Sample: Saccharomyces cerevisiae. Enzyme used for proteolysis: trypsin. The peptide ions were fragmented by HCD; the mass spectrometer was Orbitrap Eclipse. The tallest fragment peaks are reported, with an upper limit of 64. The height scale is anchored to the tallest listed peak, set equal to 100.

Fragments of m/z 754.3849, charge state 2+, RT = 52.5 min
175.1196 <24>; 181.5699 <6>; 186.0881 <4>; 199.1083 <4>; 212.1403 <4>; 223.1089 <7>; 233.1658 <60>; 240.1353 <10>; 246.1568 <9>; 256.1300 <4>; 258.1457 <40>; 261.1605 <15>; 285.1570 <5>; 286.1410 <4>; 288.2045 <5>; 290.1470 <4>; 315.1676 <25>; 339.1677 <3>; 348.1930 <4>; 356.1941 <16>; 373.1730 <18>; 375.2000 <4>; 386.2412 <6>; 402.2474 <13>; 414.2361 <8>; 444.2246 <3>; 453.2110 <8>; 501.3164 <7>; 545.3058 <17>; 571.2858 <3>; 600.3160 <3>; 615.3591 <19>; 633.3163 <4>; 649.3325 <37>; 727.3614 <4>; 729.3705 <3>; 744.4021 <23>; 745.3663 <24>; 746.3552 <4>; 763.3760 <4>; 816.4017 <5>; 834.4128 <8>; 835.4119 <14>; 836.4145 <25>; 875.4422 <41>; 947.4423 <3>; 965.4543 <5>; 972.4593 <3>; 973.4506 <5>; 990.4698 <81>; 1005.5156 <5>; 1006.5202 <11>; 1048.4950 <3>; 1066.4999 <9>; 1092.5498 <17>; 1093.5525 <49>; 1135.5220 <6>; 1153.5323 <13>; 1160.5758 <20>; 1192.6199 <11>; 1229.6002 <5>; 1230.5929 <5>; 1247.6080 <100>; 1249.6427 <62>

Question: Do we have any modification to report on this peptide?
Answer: Yep: acetylation on K4.

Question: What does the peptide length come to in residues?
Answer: 12 residues.

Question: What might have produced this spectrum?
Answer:
- FISK[Acetyl]DMENVNLR: 99%

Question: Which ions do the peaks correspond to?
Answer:
mz,ion
175.12,y1
288.20,y2
402.25,y3
501.32,y4
615.36,y5
744.40,y6
875.44,y7
990.47,y8
1160.58,y9
1247.61,y10
261.16,b2
348.19,b3
972.46,y8-18
973.45,y8-17
1229.60,y10-18
1230.59,y10-17
746.36,b6-18
233.17,a2
240.14,internal SK[Acetyl]-18
258.15,internal SK[Acetyl]
286.14,internal K[Acetyl]D
373.17,internal SK[Acetyl]D

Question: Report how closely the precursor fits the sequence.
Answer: The theoretical value, m/z 754.3823, yields a relative error of +3.4 ppm.

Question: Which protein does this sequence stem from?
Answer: U3 small nucleolar RNA-associated protein 10 (UTP10, P42945), residues 1608 to 1619.

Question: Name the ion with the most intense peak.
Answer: The ion observed at m/z 1247.6080 is y10. It represents the last 10 residues (SKDMENVNLR), charge 1+.

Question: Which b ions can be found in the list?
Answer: b2 and b3.